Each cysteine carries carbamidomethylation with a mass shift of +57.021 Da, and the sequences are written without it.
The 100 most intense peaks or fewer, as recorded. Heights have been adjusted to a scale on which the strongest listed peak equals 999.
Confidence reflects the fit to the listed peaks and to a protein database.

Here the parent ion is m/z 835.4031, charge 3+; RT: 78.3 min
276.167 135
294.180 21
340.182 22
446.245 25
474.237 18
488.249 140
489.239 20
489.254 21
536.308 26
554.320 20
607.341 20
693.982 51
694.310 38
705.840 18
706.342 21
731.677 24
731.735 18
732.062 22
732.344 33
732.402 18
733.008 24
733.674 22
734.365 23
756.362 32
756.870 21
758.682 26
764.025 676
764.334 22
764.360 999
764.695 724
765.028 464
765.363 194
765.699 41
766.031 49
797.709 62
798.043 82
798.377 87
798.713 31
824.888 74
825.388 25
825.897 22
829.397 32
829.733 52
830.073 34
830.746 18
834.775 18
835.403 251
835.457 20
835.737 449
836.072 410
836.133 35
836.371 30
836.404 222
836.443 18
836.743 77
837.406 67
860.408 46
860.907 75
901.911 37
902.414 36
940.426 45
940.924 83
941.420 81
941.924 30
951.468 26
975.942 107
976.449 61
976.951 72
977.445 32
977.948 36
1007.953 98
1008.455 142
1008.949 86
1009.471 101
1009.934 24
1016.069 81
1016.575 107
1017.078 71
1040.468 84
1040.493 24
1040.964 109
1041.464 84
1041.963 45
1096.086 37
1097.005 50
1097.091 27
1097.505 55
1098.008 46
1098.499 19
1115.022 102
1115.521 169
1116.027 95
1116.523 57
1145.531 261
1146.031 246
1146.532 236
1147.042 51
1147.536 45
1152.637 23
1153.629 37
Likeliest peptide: LTPLEACAHTFFDELRDPDTR (prob. 0.99)
Precursor mass error: +2.9 ppm; Matched intensity: 79%; Bonds covered: 13 of 20; Order not fixed by the main ion series: F11-R16, P18-D19, T20-R21
Fragment assignments:
  276.17 y2+
  294.18 b3-H2O+
  488.25 y4+
  489.25 y4+ isotope
  536.31 b5-H2O+
  554.32 b5+
  607.34 b6-H2O+
  705.84 y11++
  706.34 y11++ isotope
  731.68 y18+++
  756.36 y12++
  756.87 y12++ isotope
  764.03 y19+++
  764.36 y19+++ isotope
  764.70 y19+++ 2nd isotope
  765.03 y19+++ 3rd isotope
  797.71 y20+++
  798.04 y20+++ isotope
  798.38 y20+++ 2nd isotope
  798.71 y20+++ 3rd isotope
  824.89 y13++
  825.39 y13++ isotope
  829.40 prec-H2O+++
  829.73 prec-H2O+++ isotope
  830.07 prec-H2O+++ 2nd isotope
  835.40 prec+++
  835.74 prec+++ isotope
  836.07 prec+++ 2nd isotope
  836.40 prec+++ 3rd isotope
  860.41 y14++
  860.91 y14++ isotope
  940.43 y15++
  940.92 y15++ isotope
  941.42 y15++ 2nd isotope
  941.92 y15++ 3rd isotope
  951.47 b16++
  975.94 y16++
  976.45 y16++ isotope
  976.95 y16++ 2nd isotope
  977.45 y16++ 3rd isotope
  1040.47 y17++
  1040.96 y17++ isotope
  1041.46 y17++ 2nd isotope
  1041.96 y17++ 3rd isotope
  1097.01 y18++
  1097.51 y18++ isotope
  1098.01 y18++ 2nd isotope
  1115.02 b19++
  1115.52 b19++ isotope
  1116.03 b19++ 2nd isotope
  1116.52 b19++ 3rd isotope
  1145.53 y19++
  1146.03 y19++ isotope
  1146.53 y19++ 2nd isotope
  1147.04 y19++ 3rd isotope

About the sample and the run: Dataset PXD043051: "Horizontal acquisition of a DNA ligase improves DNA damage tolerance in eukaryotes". The sample is from Adineta vaga. Sample details: material: whole animal soluble protein extract. The digesting enzyme was trypsin. Acquisition was done on timsTOF Pro.